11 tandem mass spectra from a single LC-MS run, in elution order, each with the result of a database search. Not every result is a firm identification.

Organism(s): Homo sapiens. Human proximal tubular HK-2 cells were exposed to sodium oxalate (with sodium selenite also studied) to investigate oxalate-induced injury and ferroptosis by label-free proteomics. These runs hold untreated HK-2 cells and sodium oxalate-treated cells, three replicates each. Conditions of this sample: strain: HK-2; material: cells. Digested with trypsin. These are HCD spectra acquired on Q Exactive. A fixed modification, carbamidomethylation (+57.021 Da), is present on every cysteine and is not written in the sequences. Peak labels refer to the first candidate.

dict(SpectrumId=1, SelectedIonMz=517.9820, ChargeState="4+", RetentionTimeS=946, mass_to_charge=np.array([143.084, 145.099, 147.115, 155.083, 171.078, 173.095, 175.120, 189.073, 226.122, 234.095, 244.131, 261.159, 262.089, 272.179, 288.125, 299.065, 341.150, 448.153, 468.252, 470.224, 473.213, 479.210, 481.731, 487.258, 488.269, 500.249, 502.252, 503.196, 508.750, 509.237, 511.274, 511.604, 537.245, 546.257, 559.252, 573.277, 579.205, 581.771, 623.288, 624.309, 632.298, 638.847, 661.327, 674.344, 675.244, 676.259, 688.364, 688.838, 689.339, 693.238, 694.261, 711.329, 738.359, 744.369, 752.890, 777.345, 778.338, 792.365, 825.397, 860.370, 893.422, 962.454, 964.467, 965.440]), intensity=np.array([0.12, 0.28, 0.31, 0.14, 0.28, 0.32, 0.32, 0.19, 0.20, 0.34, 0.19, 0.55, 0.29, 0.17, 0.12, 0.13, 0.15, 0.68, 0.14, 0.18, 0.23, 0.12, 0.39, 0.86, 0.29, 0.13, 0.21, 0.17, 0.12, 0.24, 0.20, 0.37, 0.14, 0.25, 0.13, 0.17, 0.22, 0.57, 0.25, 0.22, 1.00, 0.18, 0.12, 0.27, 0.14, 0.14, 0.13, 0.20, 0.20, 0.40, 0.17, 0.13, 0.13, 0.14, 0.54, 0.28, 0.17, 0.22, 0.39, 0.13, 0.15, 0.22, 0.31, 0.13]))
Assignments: y11^2 = 632.298 | y4 = 487.258 | b4 = 448.153 | y10^2 = 581.771 | y2 = 261.159 | b6 = 693.238 | y8^2 = 481.731 | y7 = 825.397 | a2 = 234.095 | TA internal = 173.095 | y1 = 147.115 | b2 = 262.089 | TA-28 internal = 145.099 | y9^2 = 546.257 | y11-18^2 = 623.288 | y8-17^2 = 473.213 | y8 = 962.454 | y5 = 624.309 | b5 = 579.205 | y12^2 13C = 689.339 | y12^2 = 688.838 | y4^2 = 244.131 | y4-17 = 470.224 | PEN internal = 341.150 | TA-18 internal = 155.083 | y9-18^2 = 537.245 | y6 = 738.359 | y15-17^2 = 860.370 | TAD internal = 288.125
Ranked matches: {"CTADMNITAEHSNHPENK": "near certain, 99%"}
Precursor error: +12.1 ppm
Bond coverage: 14 of 17
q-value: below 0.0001

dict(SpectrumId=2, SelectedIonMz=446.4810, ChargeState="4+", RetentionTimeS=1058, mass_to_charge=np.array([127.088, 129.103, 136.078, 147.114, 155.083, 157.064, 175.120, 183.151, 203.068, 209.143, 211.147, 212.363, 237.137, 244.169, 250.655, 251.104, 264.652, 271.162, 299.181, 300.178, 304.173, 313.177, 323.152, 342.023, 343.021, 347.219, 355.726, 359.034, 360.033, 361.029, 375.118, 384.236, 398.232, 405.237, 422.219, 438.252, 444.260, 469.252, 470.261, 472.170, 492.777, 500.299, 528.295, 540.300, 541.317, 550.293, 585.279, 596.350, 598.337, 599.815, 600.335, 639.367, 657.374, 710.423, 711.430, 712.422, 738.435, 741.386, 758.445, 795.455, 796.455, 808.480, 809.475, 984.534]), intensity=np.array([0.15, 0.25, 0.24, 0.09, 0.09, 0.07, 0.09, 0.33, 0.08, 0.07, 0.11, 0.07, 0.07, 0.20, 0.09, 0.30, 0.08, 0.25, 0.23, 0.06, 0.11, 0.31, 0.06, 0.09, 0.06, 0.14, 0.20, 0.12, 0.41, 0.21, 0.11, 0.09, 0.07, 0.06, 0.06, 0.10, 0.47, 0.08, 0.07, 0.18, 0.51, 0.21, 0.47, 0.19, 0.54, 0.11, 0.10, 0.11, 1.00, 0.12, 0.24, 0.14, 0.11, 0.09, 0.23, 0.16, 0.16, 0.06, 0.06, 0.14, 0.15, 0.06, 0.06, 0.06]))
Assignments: y8^2 = 492.777 | y1-18 = 129.103 | y2 = 244.169 | b5 = 472.170 | y10^2 = 599.815 | y9^2 = 550.293 | b4 = 375.118 | y1 = 147.114 | b2 = 203.068 | y12^3 = 470.261 | y6 = 758.445 | y8 = 984.534
Ranked matches: {"SDGDPIVDPEKEKEPK": "very likely, 90%"}
Precursor error: +14.9 ppm
Bond coverage: 9 of 15
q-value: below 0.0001

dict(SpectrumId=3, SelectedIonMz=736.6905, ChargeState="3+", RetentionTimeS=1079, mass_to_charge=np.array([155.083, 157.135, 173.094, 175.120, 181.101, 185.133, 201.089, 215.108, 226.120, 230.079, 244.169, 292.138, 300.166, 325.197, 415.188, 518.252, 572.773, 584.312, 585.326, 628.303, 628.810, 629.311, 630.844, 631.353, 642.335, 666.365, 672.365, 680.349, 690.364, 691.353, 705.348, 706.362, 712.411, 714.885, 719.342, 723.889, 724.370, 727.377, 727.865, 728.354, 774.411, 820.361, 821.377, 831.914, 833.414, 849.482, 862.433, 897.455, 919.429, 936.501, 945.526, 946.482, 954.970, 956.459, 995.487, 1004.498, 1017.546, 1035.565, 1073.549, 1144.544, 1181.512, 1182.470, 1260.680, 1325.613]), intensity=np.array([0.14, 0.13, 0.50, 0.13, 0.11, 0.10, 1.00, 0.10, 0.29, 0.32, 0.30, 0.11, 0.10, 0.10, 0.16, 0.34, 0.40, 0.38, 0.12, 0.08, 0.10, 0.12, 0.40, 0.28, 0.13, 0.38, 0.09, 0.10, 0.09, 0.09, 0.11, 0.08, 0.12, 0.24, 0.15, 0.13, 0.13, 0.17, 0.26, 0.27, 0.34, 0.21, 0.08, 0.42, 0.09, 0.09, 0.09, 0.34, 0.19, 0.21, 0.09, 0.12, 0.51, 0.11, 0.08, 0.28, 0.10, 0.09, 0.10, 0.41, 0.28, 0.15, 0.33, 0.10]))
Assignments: b2 = 201.089 | y18^2 = 954.970 | a2 = 173.094 | y16^2 = 831.914 | y12^2 = 630.844 | y6 = 584.312 | y13^2 = 666.365 | y17^2 = 897.455 | y15^2 = 774.411 | y12 = 1260.680 | y2 = 244.169 | y19^2 = 1004.498 | y14-18^2 = 714.885 | y9 = 936.501 | b4 = 415.188 | y14^2 = 723.889 | y7 = 712.411 | y10-18 = 1017.546 | y8 = 849.482 | y10 = 1035.565 | y19-18^2 = 995.487
Ranked matches: {"AEVDMDTDAPQVSHKPGGEPK": "near certain, 99%"}
Precursor error: +15.0 ppm
Bond coverage: 14 of 20
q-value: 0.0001

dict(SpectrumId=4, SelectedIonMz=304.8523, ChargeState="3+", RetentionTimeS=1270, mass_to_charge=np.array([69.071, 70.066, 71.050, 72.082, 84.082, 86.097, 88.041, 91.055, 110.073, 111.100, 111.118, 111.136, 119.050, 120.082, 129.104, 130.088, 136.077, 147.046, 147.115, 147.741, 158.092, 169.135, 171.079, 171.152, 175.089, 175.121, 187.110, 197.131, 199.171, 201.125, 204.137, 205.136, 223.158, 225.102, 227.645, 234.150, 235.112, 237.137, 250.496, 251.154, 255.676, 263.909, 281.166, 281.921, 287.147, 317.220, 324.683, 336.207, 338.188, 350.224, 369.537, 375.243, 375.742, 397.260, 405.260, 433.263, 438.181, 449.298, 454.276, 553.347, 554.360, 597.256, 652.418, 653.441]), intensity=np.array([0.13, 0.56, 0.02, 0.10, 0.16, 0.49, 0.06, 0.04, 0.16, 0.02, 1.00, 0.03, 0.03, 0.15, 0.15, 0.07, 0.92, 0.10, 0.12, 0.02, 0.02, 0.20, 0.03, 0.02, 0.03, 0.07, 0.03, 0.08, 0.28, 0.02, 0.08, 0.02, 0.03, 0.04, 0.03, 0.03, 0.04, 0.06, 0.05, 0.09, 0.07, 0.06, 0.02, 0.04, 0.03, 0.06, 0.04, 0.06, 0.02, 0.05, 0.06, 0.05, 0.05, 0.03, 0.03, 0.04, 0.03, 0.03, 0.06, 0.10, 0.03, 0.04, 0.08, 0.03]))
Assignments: immonium Y = 136.077 | immonium P = 70.066 | immonium L/I = 86.097 | PV-28 internal = 169.135 | immonium H = 110.073 | immonium K-17 = 84.082 | y1-18 = 129.104 | y1 = 147.115 | immonium V = 72.082 | y5 = 553.347 | HI internal = 251.154 | y2 = 204.137 | PV internal = 197.131 | y6 = 652.418 | y1-17 = 130.088 | y4 = 454.276 | VH internal = 237.137 | y3 = 317.220 | VVH internal = 336.207 | VHI internal = 350.224 | y7^3 = 250.496 | y7^2 = 375.243 | PVVH internal = 433.263 | HI-28 internal = 223.158 | y4^2 = 227.645 | y2-17 = 187.110
Ranked matches: {"YPVVHIGK": "near certain, 99%"}
Precursor error: +13.3 ppm
Bond coverage: 7 of 7
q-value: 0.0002

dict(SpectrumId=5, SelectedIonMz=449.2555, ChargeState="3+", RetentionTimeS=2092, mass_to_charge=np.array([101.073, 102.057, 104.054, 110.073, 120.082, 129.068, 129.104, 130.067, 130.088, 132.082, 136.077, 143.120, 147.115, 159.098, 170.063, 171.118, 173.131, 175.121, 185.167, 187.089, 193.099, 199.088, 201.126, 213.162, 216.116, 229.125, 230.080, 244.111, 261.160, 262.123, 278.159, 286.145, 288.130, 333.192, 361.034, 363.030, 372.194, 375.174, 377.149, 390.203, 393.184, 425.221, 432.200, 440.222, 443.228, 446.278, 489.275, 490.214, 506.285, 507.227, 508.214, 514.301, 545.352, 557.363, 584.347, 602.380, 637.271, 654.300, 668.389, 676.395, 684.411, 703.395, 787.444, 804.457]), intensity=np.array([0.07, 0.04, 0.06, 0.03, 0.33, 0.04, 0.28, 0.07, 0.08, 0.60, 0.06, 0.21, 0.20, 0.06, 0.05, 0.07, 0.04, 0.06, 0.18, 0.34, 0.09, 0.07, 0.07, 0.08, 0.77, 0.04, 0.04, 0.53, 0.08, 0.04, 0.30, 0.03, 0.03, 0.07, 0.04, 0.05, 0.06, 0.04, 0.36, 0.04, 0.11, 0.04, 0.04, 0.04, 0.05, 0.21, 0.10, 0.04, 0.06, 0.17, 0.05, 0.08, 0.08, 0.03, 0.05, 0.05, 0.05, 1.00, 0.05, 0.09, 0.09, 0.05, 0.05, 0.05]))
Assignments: y3-17^2 = 187.089 | y1-18 = 129.104 | y1 = 147.115 | y4 = 489.275 | y1-17 = 130.088 | y2 = 261.160 | a2 = 101.073 | y3-18 = 372.194 | y7 = 804.457 | b5 = 443.228 | y5-18 = 584.347 | y7-17 = 787.444 | y6 = 703.395 | immonium E = 102.057 | y3 = 390.203 | b5-18 = 425.221 | b2 = 129.068
Ranked matches: {"AGVNTVTTLVENK": "very likely, 90%"}
Precursor error: +14.7 ppm
Bond coverage: 8 of 12
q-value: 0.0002

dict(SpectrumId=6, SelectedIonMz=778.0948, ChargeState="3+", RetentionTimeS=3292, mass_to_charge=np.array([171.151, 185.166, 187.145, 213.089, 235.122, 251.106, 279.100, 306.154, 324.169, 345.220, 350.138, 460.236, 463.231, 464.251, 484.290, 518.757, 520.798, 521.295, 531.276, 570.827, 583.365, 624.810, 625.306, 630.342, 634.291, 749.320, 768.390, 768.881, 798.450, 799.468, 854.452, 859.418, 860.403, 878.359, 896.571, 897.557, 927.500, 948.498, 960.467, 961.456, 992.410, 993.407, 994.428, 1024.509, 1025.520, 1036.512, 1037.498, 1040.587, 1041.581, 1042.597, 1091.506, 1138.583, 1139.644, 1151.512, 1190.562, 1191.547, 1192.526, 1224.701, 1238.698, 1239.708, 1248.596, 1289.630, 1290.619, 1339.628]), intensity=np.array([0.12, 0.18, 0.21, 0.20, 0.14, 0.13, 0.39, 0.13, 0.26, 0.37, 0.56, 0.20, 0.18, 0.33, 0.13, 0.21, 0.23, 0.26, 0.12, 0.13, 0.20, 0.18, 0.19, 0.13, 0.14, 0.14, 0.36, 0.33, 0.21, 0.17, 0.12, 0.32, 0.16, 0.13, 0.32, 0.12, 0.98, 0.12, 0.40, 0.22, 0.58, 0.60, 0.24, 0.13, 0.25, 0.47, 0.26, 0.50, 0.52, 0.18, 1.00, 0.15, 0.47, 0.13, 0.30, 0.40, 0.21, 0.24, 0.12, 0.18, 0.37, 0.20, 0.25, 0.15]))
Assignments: y8 = 896.571 | b3 = 324.169 | y11 = 1224.701 | b3-18 = 306.154 | y17^2 = 948.498 | y15^2 = 854.452
Ranked matches: {"SVHISTPEKEPCAPLTIPSIR": "very likely, 90%"}
Precursor error: +15.8 ppm
Bond coverage: 5 of 20
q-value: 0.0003

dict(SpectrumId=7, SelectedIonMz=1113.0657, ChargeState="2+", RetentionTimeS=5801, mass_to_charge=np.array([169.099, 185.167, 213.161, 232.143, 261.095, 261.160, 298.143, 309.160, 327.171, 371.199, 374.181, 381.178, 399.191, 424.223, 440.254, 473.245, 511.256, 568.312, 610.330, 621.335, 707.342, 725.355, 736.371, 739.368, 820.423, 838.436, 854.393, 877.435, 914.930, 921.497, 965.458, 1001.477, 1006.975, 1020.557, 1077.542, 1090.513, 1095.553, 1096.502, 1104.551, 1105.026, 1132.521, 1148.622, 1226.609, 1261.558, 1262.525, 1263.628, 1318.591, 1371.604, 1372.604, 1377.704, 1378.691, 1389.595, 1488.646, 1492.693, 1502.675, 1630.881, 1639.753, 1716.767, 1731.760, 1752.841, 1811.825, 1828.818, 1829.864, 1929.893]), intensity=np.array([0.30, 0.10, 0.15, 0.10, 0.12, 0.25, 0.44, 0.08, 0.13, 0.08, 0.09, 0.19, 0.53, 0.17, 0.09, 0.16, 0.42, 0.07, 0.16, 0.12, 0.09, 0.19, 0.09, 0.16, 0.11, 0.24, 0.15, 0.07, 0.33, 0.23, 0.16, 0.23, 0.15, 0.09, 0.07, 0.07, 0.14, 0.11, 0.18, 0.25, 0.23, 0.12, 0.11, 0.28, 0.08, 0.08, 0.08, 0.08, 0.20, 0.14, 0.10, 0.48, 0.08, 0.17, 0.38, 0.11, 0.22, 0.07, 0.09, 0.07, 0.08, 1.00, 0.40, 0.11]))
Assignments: y8 = 921.497 | y14 = 1639.753 | precursor-17^2 = 1104.551 | y13 = 1492.693 | b4 = 473.245 | b2 = 213.161 | y17^2 = 1006.975 | y5 = 621.335 | y10 = 1148.622 | y2 = 232.143 | a2 = 185.167 | y9 = 1020.557 | y6 = 736.371 | y11 = 1263.628 | b15-17 = 1716.767 | b5-18 = 568.312 | y15 = 1752.841
Ranked matches: {"VIMELFDNDQVGKDEFLGR": "near certain, 99%"}
Precursor error: +15.0 ppm
Bond coverage: 11 of 18
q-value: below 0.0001

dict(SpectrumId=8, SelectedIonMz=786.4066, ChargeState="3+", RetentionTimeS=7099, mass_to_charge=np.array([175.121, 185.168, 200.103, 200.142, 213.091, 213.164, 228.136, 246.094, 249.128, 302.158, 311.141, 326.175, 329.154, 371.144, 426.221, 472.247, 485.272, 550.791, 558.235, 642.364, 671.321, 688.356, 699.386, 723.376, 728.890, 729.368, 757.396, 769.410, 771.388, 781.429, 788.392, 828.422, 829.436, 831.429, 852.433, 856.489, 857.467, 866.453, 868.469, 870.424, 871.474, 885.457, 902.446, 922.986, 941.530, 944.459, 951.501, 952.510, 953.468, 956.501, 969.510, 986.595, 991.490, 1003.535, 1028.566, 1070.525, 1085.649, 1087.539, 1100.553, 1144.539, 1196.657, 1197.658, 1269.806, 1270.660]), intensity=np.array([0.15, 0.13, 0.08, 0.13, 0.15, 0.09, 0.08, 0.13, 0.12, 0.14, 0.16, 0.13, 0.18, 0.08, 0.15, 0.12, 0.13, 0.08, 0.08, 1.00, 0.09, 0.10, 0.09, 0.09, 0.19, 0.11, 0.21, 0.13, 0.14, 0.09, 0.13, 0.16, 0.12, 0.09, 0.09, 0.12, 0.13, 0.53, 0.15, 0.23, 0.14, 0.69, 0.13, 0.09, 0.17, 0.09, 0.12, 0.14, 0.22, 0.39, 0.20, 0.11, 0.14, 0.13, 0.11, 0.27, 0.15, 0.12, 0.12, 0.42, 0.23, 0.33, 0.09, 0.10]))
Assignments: y5 = 642.364 | y8 = 885.457 | y11 = 1144.539 | y9 = 956.501 | y21-17^2 = 1070.525 | b9 = 870.424 | y6 = 757.396 | b10 = 969.510 | b3 = 329.154 | b3-18 = 311.141 | y7 = 828.422 | y1 = 175.121 | b10-18 13C = 952.510 | MLG internal = 302.158 | b11 = 1100.553 | b10-18 = 951.501 | y10 = 1087.539 | b13 = 1270.660 | b9-18 = 852.433
Ranked matches: {"EAQASGLNVVMLGMAGADPEQLR": "very likely, 90%"}
Precursor error: +19.7 ppm
Bond coverage: 12 of 22
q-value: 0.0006

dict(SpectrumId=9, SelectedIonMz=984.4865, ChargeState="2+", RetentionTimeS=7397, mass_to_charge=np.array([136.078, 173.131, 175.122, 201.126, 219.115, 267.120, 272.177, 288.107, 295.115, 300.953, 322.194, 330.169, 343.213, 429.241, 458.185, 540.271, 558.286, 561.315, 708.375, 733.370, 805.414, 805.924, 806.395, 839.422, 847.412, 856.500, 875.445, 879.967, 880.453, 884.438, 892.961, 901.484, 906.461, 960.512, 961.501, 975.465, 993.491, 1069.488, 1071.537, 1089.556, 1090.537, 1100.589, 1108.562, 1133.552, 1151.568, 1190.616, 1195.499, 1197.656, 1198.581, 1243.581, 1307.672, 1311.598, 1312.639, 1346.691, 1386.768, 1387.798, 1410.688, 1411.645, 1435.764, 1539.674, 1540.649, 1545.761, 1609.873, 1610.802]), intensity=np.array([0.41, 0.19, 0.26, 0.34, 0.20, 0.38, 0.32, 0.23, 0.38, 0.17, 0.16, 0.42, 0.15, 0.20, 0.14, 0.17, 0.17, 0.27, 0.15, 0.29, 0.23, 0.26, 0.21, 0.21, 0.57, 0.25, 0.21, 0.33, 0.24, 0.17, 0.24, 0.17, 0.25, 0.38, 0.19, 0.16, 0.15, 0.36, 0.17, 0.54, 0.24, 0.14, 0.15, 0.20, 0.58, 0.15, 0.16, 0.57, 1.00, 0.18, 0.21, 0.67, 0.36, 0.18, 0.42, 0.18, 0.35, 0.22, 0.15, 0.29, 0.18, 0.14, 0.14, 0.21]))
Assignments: y11 = 1311.598 | b3 = 330.169 | y9 = 1069.488 | y12 = 1410.688 | b2 = 201.126 | y1 = 175.122 | y7 = 839.422 | b4 = 429.241 | a2 = 173.131 | b5-18 = 540.271 | b5 = 558.286 | y2 = 322.194 | precursor-18^2 = 975.465 | y6 = 708.375
Ranked matches: {"SLEVEVLEDDMSAVEFR": "near certain, 99%"}
Precursor error: +19.8 ppm
Bond coverage: 10 of 16
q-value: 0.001

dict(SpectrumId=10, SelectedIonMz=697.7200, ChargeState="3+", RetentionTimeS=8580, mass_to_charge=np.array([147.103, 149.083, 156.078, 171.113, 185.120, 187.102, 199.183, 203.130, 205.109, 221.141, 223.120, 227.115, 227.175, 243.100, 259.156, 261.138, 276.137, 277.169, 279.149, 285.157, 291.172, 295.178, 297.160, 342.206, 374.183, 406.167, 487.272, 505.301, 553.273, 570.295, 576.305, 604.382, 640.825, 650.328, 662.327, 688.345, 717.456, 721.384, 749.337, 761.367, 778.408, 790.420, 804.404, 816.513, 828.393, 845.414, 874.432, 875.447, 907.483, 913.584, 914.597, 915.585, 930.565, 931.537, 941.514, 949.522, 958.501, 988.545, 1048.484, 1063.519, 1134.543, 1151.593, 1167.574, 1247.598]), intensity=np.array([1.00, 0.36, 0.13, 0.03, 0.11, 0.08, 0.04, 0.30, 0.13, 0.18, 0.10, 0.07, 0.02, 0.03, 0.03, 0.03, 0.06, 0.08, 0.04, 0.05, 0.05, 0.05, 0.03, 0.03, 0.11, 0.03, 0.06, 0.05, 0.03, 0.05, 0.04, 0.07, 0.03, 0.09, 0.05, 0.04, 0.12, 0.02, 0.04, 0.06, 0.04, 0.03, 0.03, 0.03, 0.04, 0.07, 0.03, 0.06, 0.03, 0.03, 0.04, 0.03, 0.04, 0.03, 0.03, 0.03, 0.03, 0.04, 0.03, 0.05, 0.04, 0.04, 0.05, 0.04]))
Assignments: y7 = 717.456 | b2 = 276.137 | y5 = 505.301 | y3 = 291.172 | b6 = 749.337 | y9 = 930.565 | b9 = 1048.484 | y8 = 816.513
Ranked matches: {"FQQMDVLEGLNVLVTISGK": "very likely, 90%"}
Precursor error: +14.3 ppm
Bond coverage: 8 of 18
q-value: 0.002

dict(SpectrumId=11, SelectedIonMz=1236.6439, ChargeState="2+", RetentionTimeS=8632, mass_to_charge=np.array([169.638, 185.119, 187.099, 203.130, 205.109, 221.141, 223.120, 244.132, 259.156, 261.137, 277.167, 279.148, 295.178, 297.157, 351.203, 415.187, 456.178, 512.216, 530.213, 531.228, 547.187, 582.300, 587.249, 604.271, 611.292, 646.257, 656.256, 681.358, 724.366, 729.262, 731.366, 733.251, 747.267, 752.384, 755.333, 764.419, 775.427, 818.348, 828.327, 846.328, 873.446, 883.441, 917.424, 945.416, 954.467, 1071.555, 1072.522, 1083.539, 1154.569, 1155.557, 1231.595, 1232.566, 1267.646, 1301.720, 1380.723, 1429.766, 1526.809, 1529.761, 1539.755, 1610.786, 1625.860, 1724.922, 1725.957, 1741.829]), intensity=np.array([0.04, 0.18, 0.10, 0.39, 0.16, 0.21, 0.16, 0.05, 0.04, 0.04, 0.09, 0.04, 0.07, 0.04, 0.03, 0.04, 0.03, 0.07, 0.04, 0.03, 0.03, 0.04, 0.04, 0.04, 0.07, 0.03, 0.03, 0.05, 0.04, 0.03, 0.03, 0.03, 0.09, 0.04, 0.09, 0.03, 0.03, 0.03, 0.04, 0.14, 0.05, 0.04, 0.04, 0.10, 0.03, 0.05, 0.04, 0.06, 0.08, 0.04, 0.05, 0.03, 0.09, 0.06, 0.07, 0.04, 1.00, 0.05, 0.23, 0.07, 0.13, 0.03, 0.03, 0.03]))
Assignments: y13 = 1539.755 | y6-18 = 755.333 | y14 = 1610.786 | y15 = 1741.829
Ranked matches: {"VFLEELMAPVASIWLSQDMHR": "toss-up, 60%"}